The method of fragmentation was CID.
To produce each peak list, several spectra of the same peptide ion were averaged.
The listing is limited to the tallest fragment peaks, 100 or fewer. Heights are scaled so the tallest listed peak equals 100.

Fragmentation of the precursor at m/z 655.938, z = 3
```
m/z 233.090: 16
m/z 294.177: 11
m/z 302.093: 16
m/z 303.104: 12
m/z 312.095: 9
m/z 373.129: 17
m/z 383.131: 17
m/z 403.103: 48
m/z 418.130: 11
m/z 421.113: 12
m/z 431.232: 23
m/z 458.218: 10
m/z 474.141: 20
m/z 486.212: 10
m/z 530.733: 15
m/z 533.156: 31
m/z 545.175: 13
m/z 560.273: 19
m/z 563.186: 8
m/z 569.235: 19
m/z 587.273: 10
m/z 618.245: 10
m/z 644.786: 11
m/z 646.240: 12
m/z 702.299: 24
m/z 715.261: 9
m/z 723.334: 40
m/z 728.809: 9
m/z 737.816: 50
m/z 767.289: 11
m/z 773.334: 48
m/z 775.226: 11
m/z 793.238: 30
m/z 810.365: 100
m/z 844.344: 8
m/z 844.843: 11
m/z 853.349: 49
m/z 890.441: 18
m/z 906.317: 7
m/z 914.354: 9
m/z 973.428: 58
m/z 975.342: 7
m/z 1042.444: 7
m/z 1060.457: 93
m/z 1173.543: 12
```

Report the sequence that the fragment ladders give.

The neutral mass is 1964.792 Da for the 3+ precursor at m/z 655.938.

y fragments, read from the C-terminus, starting with one water and one proton (19.018):
y2 294.177: +275.159 = tentatively F + K, order unknown
y3 431.232: +137.055 = H
y4 560.273: +129.041 = E
y5 723.334: +163.061 = Y
y6 810.365: +87.031 = S
y7 973.428: +163.063 = Y
y8 1060.457: +87.029 = S
y9 1173.543: +113.086 = L/I
What is left from the last y ion to MH+: 792.26 = a stretch of undetermined residues

b series, reading in from the N-terminus, initial value a proton (1.007):
b? 421.113: +420.106 = a stretch of undetermined residues
b? 563.186: +142.073 = possibly A + A
b? 793.238: +230.052 = possibly D + D
b? 906.317: +113.079 = L/I

So far the sequence reads [420.106 Da][142.073 Da][230.052 Da]LSYSYEH[275.159 Da], with masses in place of the unread parts. Leu and Ile weigh the same, so both are written L.

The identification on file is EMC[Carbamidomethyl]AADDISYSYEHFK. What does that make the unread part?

EMC[Carbamidomethyl] accounts for the 420.106 gap (calc. 420.114).
AA accounts for the 142.073 gap (calc. 142.074).
DD accounts for the 230.052 gap (calc. 230.054).
FK accounts for the 275.159 gap (calc. 275.163).
Calculated mass 1964.792 Da; observed 1964.792 Da.

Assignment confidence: 0.99
Assigned peaks: {"233.090": "a2", "294.177": "y2", "302.093": "internal ADD", "303.104": "internal C[Carbamidomethyl]AA", "373.129": "internal AADD", "403.103": "b3-18", "418.130": "internal C[Carbamidomethyl]AAD", "421.113": "b3", "431.232": "y3", "474.141": "b4-18", "530.733": "y8(2+)", "545.175": "b5-18", "560.273": "y4", "563.186": "b5", "569.235": "y14(3+)", "587.273": "y9(2+)", "644.786": "y10(2+)", "702.299": "y11(2+)", "723.334": "y5", "728.809": "y12-18(2+)", "737.816": "y12(2+)", "773.334": "y13(2+)", "775.226": "b7-18", "793.238": "b7", "810.365": "y6", "844.344": "y14-18(2+)", "844.843": "y14-17(2+)", "853.349": "y14(2+)", "906.317": "b8", "973.428": "y7", "975.342": "b9-18", "1042.444": "y8-18", "1060.457": "y8", "1173.543": "y9"}